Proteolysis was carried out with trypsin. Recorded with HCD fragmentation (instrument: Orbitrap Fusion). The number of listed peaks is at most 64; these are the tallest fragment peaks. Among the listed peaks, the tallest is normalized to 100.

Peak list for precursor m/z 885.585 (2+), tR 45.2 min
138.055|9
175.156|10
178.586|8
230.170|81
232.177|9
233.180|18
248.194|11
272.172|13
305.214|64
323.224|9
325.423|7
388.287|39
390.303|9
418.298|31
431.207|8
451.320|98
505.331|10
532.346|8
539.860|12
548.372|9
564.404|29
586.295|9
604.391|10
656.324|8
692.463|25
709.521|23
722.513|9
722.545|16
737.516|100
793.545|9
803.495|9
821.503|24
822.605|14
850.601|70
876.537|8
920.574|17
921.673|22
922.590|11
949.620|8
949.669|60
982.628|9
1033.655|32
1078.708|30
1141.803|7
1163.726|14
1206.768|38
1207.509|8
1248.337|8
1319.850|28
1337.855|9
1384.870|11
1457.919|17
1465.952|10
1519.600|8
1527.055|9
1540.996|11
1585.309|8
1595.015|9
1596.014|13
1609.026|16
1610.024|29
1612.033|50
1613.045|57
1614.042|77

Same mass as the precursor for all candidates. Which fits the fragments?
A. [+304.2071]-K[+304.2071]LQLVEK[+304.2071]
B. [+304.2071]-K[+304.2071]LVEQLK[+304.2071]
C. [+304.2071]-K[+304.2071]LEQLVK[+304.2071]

Answer: B ([+304.2071]-K[+304.2071]LVEQLK[+304.2071]). How many b and y ions match? 6 for A, 13 for B and 6 for C.

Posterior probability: 0.99
Ion assignments: b1 = 737.516 | y1 = 451.320 | b2 = 850.601 | intact tag = 305.214 | b3 = 949.669 | b5 = 1206.768 | y6 = 1033.655 | b4 = 1078.708 | y2 = 564.404 | b6 = 1319.850 | y3 = 692.463 | y4 = 821.503 | a1 = 709.521 | a3 = 921.673 | y5 = 920.574 | a2 = 822.605 | b4(2+) = 539.860 | y4-H2O = 803.495